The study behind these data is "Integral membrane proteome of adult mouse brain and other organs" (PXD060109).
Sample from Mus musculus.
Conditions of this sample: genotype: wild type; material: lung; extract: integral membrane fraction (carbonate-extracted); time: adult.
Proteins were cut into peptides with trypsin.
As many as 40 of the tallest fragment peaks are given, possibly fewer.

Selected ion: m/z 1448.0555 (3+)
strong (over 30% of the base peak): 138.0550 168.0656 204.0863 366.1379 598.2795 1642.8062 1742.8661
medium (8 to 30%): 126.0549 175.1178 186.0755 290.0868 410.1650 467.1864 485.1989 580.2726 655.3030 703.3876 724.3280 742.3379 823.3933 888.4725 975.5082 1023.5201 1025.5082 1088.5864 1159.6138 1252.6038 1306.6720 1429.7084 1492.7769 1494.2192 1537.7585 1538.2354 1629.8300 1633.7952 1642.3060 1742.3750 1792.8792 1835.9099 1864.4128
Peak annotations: 175.1178 y(1); 703.3876 y(6); 888.4725 y(8); 975.5082 y(9); 1088.5864 y(10); 1159.6138 y(11); 1306.6720 y(12); 1492.7769 y(13); 1629.8300 y(14); 1642.3060 y(28)++; 1742.3750 y(30)++; 1633.7952 y(28)-NH3++; 485.1989 b(6)-H2O; 598.2795 b(7)-H2O; 655.3030 b(8)-H2O; 742.3379 b(9)-H2O; 1642.8062 y(28)++ M+1; 1742.8661 y(30)++ M+1
Interpretation: GEGTGTLGSVSLPLSELLQEDQLC(cam)LDHWFALSGQGQVLMR
Probability: 90%
Molecular formula: C189H301N51O62S2
Explained intensity: 48%
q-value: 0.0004
Protein match: Extended synaptotagmin-1 (Esyt1, Q3U7R1)
Position in protein: 854-893
Organism: Mus musculus
Neutral mass: 4341.145 Da
Residues whose order the peaks leave open: G1-V10, S11-L12, P13-D26, G33-Q34, G35-M39